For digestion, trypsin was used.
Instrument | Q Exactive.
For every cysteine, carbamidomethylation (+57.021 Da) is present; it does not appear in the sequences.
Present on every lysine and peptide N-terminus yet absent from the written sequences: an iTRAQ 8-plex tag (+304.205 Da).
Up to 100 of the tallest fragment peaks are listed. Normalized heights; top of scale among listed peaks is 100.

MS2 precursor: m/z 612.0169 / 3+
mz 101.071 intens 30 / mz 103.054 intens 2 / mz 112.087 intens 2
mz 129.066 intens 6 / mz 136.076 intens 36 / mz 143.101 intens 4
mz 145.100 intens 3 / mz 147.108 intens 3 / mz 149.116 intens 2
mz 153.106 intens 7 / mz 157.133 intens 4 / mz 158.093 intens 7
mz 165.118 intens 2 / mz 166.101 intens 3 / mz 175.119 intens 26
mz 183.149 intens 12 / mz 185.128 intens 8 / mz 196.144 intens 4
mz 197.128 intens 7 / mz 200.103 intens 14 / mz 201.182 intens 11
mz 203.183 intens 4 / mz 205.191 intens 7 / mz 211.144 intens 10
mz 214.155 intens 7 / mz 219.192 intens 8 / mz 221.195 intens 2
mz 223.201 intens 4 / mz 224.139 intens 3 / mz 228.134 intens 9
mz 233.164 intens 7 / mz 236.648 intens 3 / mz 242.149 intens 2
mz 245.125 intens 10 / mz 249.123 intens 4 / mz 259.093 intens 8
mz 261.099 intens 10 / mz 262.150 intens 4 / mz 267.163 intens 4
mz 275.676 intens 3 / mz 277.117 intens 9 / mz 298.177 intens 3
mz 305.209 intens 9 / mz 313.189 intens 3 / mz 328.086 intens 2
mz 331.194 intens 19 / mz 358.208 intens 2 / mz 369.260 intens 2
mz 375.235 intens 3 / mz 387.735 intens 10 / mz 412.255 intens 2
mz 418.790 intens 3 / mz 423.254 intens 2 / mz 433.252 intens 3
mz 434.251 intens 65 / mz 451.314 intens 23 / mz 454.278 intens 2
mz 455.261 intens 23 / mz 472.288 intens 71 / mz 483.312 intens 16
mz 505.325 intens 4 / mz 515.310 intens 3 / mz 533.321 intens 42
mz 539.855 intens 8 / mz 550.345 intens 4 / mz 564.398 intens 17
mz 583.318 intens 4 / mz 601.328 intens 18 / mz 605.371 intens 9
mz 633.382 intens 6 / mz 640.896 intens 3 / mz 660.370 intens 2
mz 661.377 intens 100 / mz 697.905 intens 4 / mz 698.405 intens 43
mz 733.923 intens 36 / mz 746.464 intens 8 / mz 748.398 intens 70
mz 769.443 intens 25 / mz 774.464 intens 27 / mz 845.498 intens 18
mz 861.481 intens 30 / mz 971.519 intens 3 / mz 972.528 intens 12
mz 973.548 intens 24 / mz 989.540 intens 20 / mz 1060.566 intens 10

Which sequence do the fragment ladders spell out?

The neutral mass is 1833.029 Da for the 3+ precursor at m/z 612.0169.

y series | from C-terminus | start H2O + H+ (19.018):
y1 175.119: +156.101 = R
y2 262.150: +87.031 = S
y3 375.235: +113.085 = L/I
y4 472.288: +97.053 = P
y5 601.328: +129.040 = E
y6 748.398: +147.070 = F
y7 861.481: +113.083 = L/I
y8 989.540: +128.059 = Q
y9 1060.566: +71.026 = A
From the final y ion to the full peptide (MH+): 773.47 = a stretch that the mass alone does not identify

b ions, from the N-terminus, starting at a proton (1.007):
b1 434.251: +433.244 = E with the terminal +304.21
b2 533.321: +99.070 = V
b3 661.377: +128.056 = Q
b4 774.464: +113.087 = L/I
b5 845.498: +71.034 = A
b6 973.548: +128.050 = Q

For the matched peptide, EVQLAQIFEPLSR, the calculated mass is 1833.030 Da. Caveat: nothing in these steps tells L from I.

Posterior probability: 99%
Annotated peaks: 101.071: Imm-Q; 112.087: Imm-R-NH3; 157.133: int. LA-CO; 158.093: y1-NH3; 175.119: y1; 183.149: int. PL-CO; 185.128: int. LA; 200.103: int. AQ; 211.144: int. PL; 214.155: int. QL-CO; 228.134: y4-NH3^2+; 236.648: y4^2+; 242.149: int. QL; 245.125: y2-NH3; 249.123: int. FE-CO; 262.150: y2; 277.117: int. FE; 298.177: int. PLS; 305.209: cleaved tag; 313.189: int. QLA; 358.208: y3-NH3; 375.235: y3; 412.255: int. VQLA; 434.251: b1; 454.278: y4-H2O; 455.261: y4-NH3; 472.288: y4; 505.325: a2; 515.310: b2-H2O; 533.321: b2; 583.318: y5-H2O; 601.328: y5; 633.382: a3; 661.377: b3; 746.464: a4; 748.398: y6; 774.464: b4; 845.498: b5; 861.481: y7; 971.519: y8-H2O; 973.548: b6; 989.540: y8; 1060.566: y9